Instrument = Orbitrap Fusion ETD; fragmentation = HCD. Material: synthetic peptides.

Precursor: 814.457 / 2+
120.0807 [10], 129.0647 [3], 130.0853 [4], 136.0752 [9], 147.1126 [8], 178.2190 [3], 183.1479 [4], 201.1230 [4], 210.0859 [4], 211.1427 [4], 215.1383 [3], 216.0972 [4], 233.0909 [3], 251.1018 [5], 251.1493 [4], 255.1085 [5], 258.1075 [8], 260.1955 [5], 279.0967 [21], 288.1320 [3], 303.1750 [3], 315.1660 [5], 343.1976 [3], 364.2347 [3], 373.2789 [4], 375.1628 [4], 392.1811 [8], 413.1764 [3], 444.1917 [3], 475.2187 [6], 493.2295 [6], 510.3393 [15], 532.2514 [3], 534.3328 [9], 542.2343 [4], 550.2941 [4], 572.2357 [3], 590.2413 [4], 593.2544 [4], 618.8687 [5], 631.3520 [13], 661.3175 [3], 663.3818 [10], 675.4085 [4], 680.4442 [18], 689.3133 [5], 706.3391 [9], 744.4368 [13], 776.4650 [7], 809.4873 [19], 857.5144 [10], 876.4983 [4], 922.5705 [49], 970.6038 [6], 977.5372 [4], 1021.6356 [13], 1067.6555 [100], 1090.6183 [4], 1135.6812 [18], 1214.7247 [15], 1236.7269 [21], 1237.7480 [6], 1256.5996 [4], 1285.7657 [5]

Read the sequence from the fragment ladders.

Precursor: m/z 814.457; charge: 2+; neutral mass: 1626.899 Da.

y series (read from the C-terminus; start 19.018, water plus a proton):
y1 147.1126: +128.0948 = K
y2 260.1955: +113.0829 = L/I
y3 373.2789: +113.0834 = L/I
y4 510.3393: +137.0604 = H
y6 680.4442: +170.1049 = a mass that would fit A + V, or G + L/I
y7 809.4873: +129.0431 = E
y8 922.5705: +113.0832 = L/I
y9 1021.6356: +99.0651 = V
y10 1135.6812: +114.0456 = N
y11 1236.7269: +101.0457 = T
MH+ minus the last y ion: 391.18 = a gap, left open

b ladder, read from the N-terminal end, beginning with a proton (1.007):
b2 279.0967: +278.0894 = a mass that would fit D + Y, or F + M, or M + M(+15.99)
b3 392.1811: +113.0844 = L/I
b4 493.2295: +101.0484 = T
b6 706.3391: +213.1096 = a mass that would fit G + R, or N + V

Result: {278.0894}LTNVLE{170.1049}HLLK, incomplete where a mass is shown. L stands for leucine or isoleucine, which have the same mass.

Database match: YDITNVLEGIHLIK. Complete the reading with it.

YD accounts for the 278.0894 gap (calc. 278.090).
GI accounts for the 170.1049 gap (calc. 170.106).
Total: 1626.898 Da calculated, 1626.899 Da from the precursor.

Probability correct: 0.99
What each peak is:
m/z 130.09: y1-NH3
m/z 136.08: Y immonium
m/z 147.11: y1
m/z 215.14: IT internal
m/z 216.10: TN internal
m/z 251.10: a2
m/z 251.15: IH internal
m/z 260.20: y2
m/z 279.10: b2
m/z 315.17: TNV internal
m/z 364.23: IHL internal
m/z 373.28: y3
m/z 392.18: b3
m/z 475.22: b4-H2O
m/z 493.23: b4
m/z 510.34: y4
m/z 590.24: b5-NH3
m/z 618.87: y11 2+
m/z 675.41: y12 2+
m/z 680.44: y6
m/z 689.31: b6-NH3
m/z 706.34: b6
m/z 809.49: y7
m/z 922.57: y8
m/z 1021.64: y9
m/z 1135.68: y10
m/z 1236.73: y11
m/z 1237.75: y11 isotope